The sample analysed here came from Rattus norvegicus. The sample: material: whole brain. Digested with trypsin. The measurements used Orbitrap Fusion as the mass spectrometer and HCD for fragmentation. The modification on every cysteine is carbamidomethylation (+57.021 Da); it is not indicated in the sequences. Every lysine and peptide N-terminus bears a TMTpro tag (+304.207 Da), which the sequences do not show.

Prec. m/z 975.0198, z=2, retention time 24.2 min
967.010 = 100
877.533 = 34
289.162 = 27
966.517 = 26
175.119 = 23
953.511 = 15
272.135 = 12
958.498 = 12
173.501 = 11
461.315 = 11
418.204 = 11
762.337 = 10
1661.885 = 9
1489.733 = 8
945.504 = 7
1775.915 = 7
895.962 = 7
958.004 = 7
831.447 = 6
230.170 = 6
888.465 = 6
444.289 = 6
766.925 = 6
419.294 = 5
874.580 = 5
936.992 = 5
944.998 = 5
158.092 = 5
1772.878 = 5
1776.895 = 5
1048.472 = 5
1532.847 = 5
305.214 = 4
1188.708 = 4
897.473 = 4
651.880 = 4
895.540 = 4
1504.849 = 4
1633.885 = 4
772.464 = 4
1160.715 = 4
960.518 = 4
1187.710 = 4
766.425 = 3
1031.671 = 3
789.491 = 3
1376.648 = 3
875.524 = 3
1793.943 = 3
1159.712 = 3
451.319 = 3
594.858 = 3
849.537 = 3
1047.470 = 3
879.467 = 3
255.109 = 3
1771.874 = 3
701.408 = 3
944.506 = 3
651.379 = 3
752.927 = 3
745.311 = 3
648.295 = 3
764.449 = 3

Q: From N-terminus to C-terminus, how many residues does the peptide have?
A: A total of 14 residues.

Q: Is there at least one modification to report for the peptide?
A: Negative.

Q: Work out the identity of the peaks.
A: y1 = 175.119, y2 = 289.162, y3 = 418.204, y5 = 648.295, y6 = 762.337, y9 = 1047.470, b1 = 461.315, b4 = 789.491, b8 = 1187.710, b9^2+ = 651.379, b11^2+ = 766.425, y1-NH3 = 158.092, y2-NH3 = 272.135, y6-NH3 = 745.311, b4-NH3 = 772.464, a8 = 1159.712, prec-NH3^2+ = 966.517, tag ion = 305.214, b9^2+ isotope = 651.880, b11^2+ isotope = 766.925, a8 isotope = 1160.715, b8 isotope = 1188.708

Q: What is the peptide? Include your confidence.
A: RLSQIGVENTEENR
Confidence: very high